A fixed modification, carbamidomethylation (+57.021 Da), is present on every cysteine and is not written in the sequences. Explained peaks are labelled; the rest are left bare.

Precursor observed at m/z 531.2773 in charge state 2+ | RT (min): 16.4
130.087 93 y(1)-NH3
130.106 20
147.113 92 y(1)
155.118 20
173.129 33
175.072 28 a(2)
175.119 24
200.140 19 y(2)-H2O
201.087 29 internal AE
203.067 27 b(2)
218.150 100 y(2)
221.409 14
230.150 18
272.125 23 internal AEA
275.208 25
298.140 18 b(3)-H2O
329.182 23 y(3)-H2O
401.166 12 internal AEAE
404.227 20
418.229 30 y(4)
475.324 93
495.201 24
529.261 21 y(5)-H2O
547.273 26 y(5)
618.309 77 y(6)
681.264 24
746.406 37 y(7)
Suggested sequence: DSLKAEAEAK
Reliability: 99%
Molecular formula: C44H76N12O18
Calculated monoisotopic mass: 1060.5401 Da
Explained intensity: 68%
Backbone bonds with an ion: 7 of 9
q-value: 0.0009
Source protein: Rho GTPase activating protein 45 (ARHGAP45, F7DGP4)
Precursor neutral mass: 1060.540 Da
Residues whose order the peaks leave open: D1-S2, A7-E8

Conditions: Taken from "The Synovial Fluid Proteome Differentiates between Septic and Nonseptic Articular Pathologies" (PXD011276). Taxonomy: Equus caballus. Recorded for this sample: material: synovial fluid; health: healthy; collection: post mortem, abattoir; extract: ProteoMiner low-abundance protein enrichment, on-bead tryptic digest. The protease here was trypsin. Recorded on Q Exactive.